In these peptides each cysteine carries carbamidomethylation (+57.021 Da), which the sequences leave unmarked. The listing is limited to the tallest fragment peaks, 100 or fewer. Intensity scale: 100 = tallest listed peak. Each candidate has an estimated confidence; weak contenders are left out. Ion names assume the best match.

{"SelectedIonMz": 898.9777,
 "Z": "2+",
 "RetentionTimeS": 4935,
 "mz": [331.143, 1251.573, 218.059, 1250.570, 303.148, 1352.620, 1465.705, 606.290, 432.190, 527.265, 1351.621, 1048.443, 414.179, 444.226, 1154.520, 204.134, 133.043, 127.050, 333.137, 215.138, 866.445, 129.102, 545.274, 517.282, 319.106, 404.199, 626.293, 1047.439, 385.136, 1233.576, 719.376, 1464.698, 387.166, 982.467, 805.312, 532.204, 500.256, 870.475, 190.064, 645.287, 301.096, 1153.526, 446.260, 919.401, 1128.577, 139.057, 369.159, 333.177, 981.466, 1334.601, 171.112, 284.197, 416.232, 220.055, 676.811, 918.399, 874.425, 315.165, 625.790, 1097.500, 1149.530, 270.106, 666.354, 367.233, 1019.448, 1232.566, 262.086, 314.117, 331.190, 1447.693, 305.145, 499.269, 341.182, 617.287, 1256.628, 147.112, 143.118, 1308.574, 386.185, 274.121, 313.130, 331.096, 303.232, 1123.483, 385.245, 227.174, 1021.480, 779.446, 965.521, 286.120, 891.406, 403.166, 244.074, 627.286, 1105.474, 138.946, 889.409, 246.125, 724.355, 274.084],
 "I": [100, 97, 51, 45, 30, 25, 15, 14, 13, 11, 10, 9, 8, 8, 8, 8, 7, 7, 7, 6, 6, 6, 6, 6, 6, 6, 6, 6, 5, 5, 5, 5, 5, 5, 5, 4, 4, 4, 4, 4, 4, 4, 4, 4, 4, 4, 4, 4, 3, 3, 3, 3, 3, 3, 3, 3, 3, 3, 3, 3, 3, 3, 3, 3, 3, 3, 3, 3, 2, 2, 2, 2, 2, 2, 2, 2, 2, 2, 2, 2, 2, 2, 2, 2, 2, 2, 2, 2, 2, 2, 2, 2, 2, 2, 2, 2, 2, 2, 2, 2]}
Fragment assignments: 666.35 [y5], 779.45 [y6 +L], 965.52 [y7 +W], 1128.58 [y8 +Y], 1256.63 [y9 +Q], 171.11 [b2 +VA], 284.20 [b3 +L], 143.12 [a2]
Best match: VALEQQYWLYQLSR, 0.60

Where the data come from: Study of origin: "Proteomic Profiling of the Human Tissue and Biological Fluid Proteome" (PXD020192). Sample source (organism): Homo sapiens. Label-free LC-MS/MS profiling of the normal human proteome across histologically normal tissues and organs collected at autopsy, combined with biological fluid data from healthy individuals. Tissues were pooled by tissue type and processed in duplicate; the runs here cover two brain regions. Conditions of this sample: material: frontal cortex; clinical group: normal. The protease used was trypsin. Data were collected with HCD fragmentation on Q Exactive HF.